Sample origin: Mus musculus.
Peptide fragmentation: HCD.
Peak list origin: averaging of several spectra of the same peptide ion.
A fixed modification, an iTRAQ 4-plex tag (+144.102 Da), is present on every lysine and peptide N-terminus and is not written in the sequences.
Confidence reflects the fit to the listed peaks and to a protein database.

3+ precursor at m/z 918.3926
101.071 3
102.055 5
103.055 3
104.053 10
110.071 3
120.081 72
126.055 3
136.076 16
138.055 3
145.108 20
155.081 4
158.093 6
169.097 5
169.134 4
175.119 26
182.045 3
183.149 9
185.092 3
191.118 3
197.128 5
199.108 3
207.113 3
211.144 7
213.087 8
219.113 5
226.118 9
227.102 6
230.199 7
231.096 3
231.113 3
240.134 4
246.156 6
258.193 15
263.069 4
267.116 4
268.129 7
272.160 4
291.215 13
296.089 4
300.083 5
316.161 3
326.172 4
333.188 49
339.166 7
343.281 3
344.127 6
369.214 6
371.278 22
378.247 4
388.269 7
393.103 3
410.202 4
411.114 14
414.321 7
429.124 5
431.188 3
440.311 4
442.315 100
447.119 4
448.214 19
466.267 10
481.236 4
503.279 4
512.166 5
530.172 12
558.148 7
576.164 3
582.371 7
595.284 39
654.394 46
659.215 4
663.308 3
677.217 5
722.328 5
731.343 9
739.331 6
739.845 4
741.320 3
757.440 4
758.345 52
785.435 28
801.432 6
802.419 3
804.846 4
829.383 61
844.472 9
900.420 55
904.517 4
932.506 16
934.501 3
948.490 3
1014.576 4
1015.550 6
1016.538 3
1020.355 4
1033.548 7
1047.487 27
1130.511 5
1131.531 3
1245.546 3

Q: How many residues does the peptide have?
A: 22 residues in total.

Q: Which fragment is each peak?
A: 102.06 immonium E; 104.05 immonium M; 120.08 immonium F; 136.08 immonium Y; 145.11 intact tag; 158.09 y1-NH3; 169.10 int AP; 175.12 y1; 185.09 int PD-CO; 191.12 int FA-CO; 213.09 int PD; 219.11 int FA; 230.20 a1; 231.10 int TE; 246.16 y2; 258.19 b1; 263.07 int DM(+15.99); 316.16 y3-NH3; 333.19 y3; 343.28 a2; 344.13 int PDM; 371.28 b2; 414.32 a3; 431.19 y4-NH3; 442.32 b3; 448.21 y4; 595.28 y5; 654.39 b5; 741.32 y6-NH3; 757.44 a6; 758.35 y6; 785.44 b6; 829.38 y7; 900.42 y8; 904.52 a7; 932.51 b7; 1015.55 b8-H2O; 1016.54 b8-H2O+i; 1033.55 b8; 1047.49 y9; 1130.51 y10-CH4SO; 1131.53 y10-CH4SO+i; 1245.55 y11-CH4SO

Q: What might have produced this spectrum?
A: ILAPDMFTES(+79.97)DDM(+15.99)FAAYFDSAR, 98%

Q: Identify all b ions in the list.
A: b1, b2, b3, b5, b6, b7 and b8.

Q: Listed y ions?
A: y1, y2, y3, y4, y5, y6, y7, y8 and y9.